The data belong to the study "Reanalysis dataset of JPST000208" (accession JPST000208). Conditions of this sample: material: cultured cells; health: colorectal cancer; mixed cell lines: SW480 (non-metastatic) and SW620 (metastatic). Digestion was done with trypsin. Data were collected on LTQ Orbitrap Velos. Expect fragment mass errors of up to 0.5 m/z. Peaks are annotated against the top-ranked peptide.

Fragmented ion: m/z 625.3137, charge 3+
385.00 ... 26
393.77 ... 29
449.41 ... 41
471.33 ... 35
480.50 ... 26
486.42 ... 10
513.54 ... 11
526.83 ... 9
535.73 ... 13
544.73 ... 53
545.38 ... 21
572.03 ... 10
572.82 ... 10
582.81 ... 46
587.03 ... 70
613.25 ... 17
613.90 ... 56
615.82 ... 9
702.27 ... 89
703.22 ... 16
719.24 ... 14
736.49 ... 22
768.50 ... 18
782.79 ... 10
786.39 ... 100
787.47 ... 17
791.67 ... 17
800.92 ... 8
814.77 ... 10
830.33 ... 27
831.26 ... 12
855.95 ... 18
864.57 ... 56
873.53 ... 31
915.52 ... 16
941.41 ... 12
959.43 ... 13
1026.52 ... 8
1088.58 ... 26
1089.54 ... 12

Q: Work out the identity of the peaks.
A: 786.39: y7, 393.77: y7^2, 915.52: y8, 587.03: y10^2, 702.27: b6, 830.33: b7, 959.43: b8, 480.50: b8^2, 1088.58: b9, 544.73: b9^2, 736.49: b13^2, 864.57: b15^2, 1026.52: y9-H2O, 941.41: b8-H2O, 471.33: b8-H2O^2, 535.73: b9-H2O^2, 703.22: b6 13C, 787.47: y7 13C, 831.26: b7 13C, 1089.54: b9 13C

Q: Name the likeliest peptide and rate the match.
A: AREETDKEEPASKQQK
Confidence in the match: 99%